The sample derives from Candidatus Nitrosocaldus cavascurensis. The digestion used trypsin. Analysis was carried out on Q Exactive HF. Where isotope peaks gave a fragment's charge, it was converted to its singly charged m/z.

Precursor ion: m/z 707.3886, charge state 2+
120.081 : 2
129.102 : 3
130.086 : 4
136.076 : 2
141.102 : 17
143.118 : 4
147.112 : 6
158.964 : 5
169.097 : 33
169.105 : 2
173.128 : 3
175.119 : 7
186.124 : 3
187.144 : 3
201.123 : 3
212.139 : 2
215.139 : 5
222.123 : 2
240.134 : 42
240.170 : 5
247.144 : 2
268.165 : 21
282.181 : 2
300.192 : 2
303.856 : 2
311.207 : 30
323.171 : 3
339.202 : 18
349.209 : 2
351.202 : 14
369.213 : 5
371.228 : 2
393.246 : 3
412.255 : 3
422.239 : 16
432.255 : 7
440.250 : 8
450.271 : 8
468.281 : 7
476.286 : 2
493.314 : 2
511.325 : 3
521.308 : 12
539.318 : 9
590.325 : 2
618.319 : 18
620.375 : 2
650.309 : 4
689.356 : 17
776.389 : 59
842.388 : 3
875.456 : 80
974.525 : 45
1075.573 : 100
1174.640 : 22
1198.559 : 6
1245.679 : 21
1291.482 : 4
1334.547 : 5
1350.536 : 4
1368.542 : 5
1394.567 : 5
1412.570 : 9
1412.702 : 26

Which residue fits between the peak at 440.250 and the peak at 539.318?
gap=99.068; residue=valine (V); residue mass=99.068

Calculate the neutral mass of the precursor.
The m/z less the proton mass (1.00728), all multiplied by 2, is 1412.763 Da.

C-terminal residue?
Arginine [R].

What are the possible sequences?
APAVTVVSAGEGSLR
Confidence: very high, 99%
Alternative assignments: none

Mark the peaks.
y11 at 1075.573, y9 at 875.456, y8 at 776.389, y10 at 974.525, b3 at 240.134, b2 at 169.097, a4 at 311.207, y12 at 1174.640, y13 at 1245.679, internal PAV at 268.165, b4 at 339.202, y6 at 618.319, y7 at 689.356, a2 at 141.102, b5-H2O at 422.239, b6-H2O at 521.308, b6 at 539.318, b5 at 440.250, y4 at 432.255, y1 at 175.119, internal PAVTV at 468.281, internal PAVT at 369.213, a6 at 511.325, internal VT at 201.123, internal VT-CO at 173.128, a5 at 412.255, internal AVTV at 371.228, b3-H2O at 222.123, b7-H2O at 620.375, internal VTV at 300.192, internal VTV-H2O at 282.181, a3 at 212.139

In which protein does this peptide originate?
Uncharacterized protein (NCAV_1162, A0A2K5ARU7), residues 245 to 259.

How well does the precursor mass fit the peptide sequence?
We calculate m/z 707.3884, so the error is +0.2 ppm.

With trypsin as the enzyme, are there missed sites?
No site was missed.

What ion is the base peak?
Ion y11 is the peak at m/z 1075.573: the last 11 residues (TVVSAGEGSLR), charge 1+.